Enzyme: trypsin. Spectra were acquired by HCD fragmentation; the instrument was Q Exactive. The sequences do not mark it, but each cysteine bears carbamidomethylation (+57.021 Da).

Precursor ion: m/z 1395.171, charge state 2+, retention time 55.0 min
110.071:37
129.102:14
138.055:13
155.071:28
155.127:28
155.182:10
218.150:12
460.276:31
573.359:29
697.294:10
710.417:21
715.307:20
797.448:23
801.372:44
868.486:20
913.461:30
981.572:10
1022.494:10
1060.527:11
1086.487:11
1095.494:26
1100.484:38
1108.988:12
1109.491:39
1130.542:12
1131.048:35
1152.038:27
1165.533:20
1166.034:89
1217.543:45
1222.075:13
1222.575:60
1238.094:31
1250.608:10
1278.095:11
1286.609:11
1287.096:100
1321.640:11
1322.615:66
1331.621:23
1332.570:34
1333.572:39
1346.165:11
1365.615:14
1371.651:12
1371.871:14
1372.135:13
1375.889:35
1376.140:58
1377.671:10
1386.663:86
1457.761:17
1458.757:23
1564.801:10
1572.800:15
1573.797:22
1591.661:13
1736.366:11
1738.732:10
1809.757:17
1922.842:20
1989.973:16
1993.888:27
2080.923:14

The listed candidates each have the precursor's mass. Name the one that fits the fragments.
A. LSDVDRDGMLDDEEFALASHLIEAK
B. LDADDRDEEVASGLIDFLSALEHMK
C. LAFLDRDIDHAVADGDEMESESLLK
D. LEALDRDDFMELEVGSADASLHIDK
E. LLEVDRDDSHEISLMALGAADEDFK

LSDVDRDGMLDDEEFALASHLIEAK, candidate A. b and y ion matches: 16 for A, 0 for B, 1 for C, 0 for D and 1 for E.

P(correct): 0.99
Assignments:
- 110.071: H immonium
- 129.102: y1-H2O
- 218.150: y2
- 460.276: y4
- 573.359: y5
- 710.417: y6
- 797.448: y7
- 801.372: b7
- 868.486: y8
- 981.572: y9
- 1100.484: b20-NH3^2+
- 1108.988: b20^2+
- 1130.542: y20^2+
- 1165.533: b21^2+
- 1217.543: b11
- 1222.075: b22^2+
- 1332.570: b12
- 1333.572: b12 13C
- 1386.663: precursor-NH3^2+
- 1457.761: y13
- 1458.757: y13 13C
- 1572.800: y14
- 1573.797: y14 13C